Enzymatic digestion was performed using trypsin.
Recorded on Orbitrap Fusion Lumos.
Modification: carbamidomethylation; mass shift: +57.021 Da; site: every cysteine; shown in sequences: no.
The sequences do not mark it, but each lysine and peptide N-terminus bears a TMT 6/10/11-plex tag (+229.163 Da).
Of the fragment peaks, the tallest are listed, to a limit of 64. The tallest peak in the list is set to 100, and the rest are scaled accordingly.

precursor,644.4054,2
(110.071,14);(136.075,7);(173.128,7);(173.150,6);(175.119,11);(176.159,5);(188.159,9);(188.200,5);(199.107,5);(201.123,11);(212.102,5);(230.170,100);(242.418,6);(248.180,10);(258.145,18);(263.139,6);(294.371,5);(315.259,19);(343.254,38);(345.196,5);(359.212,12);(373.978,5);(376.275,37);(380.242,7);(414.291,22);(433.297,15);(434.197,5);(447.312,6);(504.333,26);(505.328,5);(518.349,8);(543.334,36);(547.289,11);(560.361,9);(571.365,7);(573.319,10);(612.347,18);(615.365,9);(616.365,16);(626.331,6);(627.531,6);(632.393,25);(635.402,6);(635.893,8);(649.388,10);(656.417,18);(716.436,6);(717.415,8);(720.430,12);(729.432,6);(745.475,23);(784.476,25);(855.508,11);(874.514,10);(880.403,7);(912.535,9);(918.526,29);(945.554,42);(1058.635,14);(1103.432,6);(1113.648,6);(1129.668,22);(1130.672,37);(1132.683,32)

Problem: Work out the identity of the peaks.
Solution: 230.170 (whole tag); 315.259 (a1); 343.254 (b1); 376.275 (y1); 414.291 (b2); 433.297 (y2); 504.333 (y3); 543.334 (b3); 615.365 (y4-NH3); 632.393 (y4); 635.402 (prec-H2O++); 635.893 (prec-NH3++); 656.417 (b4); 745.475 (y5); 784.476 (b5); 855.508 (b6); 874.514 (y6); 912.535 (b7); 945.554 (y7)

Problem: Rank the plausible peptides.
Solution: LAELQAGK
Estimated confidence: 99%

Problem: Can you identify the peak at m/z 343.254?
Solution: The ion observed at m/z 343.254 is b1. It represents the first residue (L), charge 1+.

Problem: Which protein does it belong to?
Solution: Glucosidase 2 subunit beta (PRKCSH, A0ABI7ZR54), residues 158 to 165.

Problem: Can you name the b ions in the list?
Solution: b1, b2, b3, b4, b5, b6 and b7.

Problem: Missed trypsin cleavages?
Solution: No site was missed.